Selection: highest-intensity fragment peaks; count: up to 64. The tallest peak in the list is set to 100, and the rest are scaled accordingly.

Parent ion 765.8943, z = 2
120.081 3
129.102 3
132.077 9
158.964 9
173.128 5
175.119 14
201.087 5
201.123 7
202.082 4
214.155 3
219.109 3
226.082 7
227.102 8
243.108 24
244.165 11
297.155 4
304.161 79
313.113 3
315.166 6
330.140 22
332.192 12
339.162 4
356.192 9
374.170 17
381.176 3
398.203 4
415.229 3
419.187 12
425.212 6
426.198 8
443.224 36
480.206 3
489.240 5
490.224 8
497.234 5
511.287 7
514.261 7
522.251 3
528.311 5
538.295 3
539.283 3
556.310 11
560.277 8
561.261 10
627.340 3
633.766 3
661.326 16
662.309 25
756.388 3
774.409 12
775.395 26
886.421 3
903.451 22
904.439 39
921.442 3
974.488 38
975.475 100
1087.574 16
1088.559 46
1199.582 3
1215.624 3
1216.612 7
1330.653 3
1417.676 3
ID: ISNQLAELTAAN[Deamidated]ER
Estimated confidence: near certain
Modifications: deamidation on N12; Precursor mass error: +3.6 ppm; Intensity explained: 69%; Bonds covered: 13 of 13; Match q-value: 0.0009; Protein match: histidine kinase (NVIE_001040, A0A060HFY7); Taxon: Nitrososphaera viennensis; Precursor neutral mass: 1529.774 Da
Assigned peaks: a2 = 173.13 | y1 = 175.12 | int(AE) = 201.09 | b2 = 201.12 | int(SN) = 202.08 | int(NQ) = 243.11 | b3-18 = 297.16 | y2 = 304.16 | b3 = 315.17 | int(SNQ) = 330.14 | int(NQL) = 356.19 | a4 = 415.23 | y3 = 419.19 | b4-18 = 425.21 | b4-17 = 426.20 | b4 = 443.22 | y4 = 490.22 | a5 = 528.31 | b5-18 = 538.30 | b5-17 = 539.28 | b5 = 556.31 | y5 = 561.26 | b6 = 627.34 | y6 = 662.31 | b7 = 756.39 | y7 = 775.40 | y8-18 = 886.42 | y8 = 904.44 | y9 = 975.48 | y10 = 1088.56 | y11-17 = 1199.58 | y11 = 1216.61 | y12 = 1330.65 | y13 = 1417.68

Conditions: The sample was sourced from Nitrososphaera viennensis EN76. Recorded for this sample: strain: EN76; material: membrane fraction; medium: freshwater medium with ammonium chloride and pyruvate; setting: continuous bioreactor culture; extract: n-dodecyl-beta-D-maltoside solubilised membrane proteins, gel bands. The proteins underwent trypsin digestion. Which instrument? Q Exactive HF. Fragment m/z values are singly charged equivalents where a charge could be assigned, and as recorded otherwise.